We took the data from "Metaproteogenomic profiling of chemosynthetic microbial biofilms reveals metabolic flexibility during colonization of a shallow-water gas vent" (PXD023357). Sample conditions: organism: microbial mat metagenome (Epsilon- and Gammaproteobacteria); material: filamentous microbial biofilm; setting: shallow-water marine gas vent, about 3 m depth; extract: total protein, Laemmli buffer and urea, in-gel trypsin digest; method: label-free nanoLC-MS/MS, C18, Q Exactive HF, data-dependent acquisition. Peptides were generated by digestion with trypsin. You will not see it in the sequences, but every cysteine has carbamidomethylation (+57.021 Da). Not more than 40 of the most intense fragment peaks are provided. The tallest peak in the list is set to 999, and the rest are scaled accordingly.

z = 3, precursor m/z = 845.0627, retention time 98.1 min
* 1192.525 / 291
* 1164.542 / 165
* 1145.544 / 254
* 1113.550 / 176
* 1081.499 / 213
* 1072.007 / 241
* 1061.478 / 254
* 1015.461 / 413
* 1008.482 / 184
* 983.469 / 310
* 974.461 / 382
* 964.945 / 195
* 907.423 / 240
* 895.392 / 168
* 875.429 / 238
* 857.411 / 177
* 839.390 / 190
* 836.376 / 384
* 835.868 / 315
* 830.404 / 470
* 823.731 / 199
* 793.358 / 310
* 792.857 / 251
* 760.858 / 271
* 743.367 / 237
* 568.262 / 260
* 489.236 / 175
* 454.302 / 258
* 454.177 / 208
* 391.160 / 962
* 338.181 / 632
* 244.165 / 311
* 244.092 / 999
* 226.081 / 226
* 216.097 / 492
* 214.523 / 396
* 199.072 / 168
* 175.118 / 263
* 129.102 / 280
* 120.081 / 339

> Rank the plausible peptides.
NEFLTDTKGEGIM[Oxidation]NHSYLEYR
Confidence in the match: 0.99

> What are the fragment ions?
175.118 is y1 | 338.181 is y2 | 743.367 is y5 | 830.404 is y6 | 1081.499 is y8 | 792.857 is y13++ | 907.423 is y15++ | 964.945 is y16++ | 1015.461 is y17++ | 1072.007 is y18++ | 1145.544 is y19++ | 244.092 is b2 | 391.160 is b3 | 568.262 is b10++ | 1192.525 is b11 | 760.858 is y13-CH4SO++ | 875.429 is y15-CH4SO++ | 983.469 is y17-CH4SO++ | 226.081 is b2-H2O | 216.097 is a2 | 1164.542 is a11 | 839.390 is p-NH3+++ | 120.081 is Imm-F | 793.358 is y13++ M+1

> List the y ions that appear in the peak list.
y1, y2, y5, y6, y8, y13, y15, y16, y17, y18 and y19.

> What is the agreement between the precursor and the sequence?
By calculation the m/z is 845.0603, which means an error of +2.8 ppm.

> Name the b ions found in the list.
b2, b3, b10 and b11.